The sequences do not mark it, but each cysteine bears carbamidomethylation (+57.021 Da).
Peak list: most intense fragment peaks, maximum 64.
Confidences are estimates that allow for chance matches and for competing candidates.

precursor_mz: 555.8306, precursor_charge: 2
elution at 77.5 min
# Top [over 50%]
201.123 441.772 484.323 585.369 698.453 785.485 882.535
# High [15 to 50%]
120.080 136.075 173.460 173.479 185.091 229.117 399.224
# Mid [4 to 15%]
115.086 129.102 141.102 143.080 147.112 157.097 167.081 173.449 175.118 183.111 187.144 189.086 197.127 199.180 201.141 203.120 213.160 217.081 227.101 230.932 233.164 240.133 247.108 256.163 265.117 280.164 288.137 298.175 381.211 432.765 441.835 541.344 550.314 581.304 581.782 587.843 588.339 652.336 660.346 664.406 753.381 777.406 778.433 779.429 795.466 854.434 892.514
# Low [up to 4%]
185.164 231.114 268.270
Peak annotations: {"175.118": "y1 +R", "484.323": "y4 +PVL", "585.369": "y5 +T", "698.453": "y6 +L", "785.485": "y7 +S", "882.535": "y8 +P", "441.772": "y8++", "229.117": "b2 +DL", "432.765": "y8-H2O++", "201.123": "a2", "298.175": "a3", "157.097": "internal-PS-CO", "167.081": "internal-PS-H2O", "185.091": "internal-PS", "185.164": "internal-VL-CO", "197.127": "internal-PV", "213.160": "internal-VL", "399.224": "internal-PSLT"}
Assignment: DLPSLTPVLR
Posterior probability: 99%
Other contenders: -
Modified residues: none | Elemental formula: C50H87N13O15 | Calculated mass: 1109.6445 Da | Precursor error: +2.0 ppm | Explained intensity: 62% | Cleavages seen: 6 of 9 | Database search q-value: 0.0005 | Protein match: Golgin subfamily A member 4-like isoform X4 (ROHU_011086, A0A498LMS0) | Protein positions: 2782-2791 | Observed mass: 1109.647 Da | Residues the ladder does not order: D1-L2, P7-L9

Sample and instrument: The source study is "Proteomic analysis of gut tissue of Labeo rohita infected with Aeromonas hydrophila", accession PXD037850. The sample was sourced from Labeo rohita. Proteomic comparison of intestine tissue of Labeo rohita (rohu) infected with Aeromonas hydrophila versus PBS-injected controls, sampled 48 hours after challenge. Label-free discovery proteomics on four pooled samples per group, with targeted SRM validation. enzyme=trypsin. Spectra were acquired by HCD fragmentation; the instrument was Orbitrap Fusion.